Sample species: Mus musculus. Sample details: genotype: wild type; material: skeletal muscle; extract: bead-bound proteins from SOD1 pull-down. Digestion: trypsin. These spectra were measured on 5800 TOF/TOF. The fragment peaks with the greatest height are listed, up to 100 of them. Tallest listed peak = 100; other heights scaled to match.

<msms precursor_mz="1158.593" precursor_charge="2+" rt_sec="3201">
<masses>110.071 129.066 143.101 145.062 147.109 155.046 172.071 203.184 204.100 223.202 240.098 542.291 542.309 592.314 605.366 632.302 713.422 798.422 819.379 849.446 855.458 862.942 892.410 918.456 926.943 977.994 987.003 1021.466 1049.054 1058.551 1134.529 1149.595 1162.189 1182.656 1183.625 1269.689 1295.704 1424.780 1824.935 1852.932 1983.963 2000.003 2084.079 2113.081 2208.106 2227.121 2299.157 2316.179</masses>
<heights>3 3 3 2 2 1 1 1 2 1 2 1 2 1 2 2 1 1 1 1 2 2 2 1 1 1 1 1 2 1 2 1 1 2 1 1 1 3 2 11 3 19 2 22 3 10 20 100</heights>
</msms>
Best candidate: (itraq8)-LGEHNIDVLEGNEQFINA, 99%
Molecular formula: C94[13C]7H158N27[15N]O34
Theoretical neutral mass: 2315.1700 Da
Share of listed intensity explained: 74%
Bond coverage: 10 of 17
Protein: Trypsin (P00761)
Protein's organism: Sus scrofa
Peptide ends: one end was not made by the enzyme
Residues whose order the peaks leave open: L1-N5, I6-V8, G11-N12
Fragment ions: 2316.18 precursor, 2113.08 b16, 2000.00 b15, 1852.93 b14, 2227.12 b17, 110.07 H immonium, 1424.78 b10, 204.10 y2, 1134.53 y10, 1824.94 a14, 892.41 y8, 862.94 b13^2+, 1182.66 b8, 855.46 b5, 592.31 y5, 798.42 b12^2+, 1149.60 precursor-18^2+, 918.46 b14-17^2+, 1295.70 b9, 1021.47 y9